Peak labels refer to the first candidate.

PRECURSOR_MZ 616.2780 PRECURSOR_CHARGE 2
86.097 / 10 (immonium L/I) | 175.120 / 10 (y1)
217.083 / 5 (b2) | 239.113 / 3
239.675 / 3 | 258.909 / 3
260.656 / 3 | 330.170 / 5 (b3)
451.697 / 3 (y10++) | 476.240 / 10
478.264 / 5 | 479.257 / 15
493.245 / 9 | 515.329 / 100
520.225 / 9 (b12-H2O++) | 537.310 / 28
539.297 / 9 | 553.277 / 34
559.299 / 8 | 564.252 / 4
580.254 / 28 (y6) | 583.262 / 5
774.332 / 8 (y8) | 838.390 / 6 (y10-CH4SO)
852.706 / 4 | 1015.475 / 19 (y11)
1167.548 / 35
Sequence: TDLGAGHGGM[Oxidation]SGR
Match probability: 90%
Modifications: oxidation on M10; Chemical formula: C47H78N18O19S; Explained intensity: 27%; Order not fixed by the main ion series: T1-D2, G4-A5, G6-H7, G8-G12

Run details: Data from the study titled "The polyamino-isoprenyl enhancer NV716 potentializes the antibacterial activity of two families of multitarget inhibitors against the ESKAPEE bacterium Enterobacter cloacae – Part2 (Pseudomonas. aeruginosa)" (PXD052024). Sample from Pseudomonas aeruginosa BWHPSA046. Sample conditions: strain: PAO1; material: total cell lysate; extract: streptavidin enrichment of desthiobiotin-clicked proteins. For digestion, trypsin was used. Spectra from Q Exactive Plus. Processing: isotope clusters collapsed and converted to charge 1; other peaks left as measured.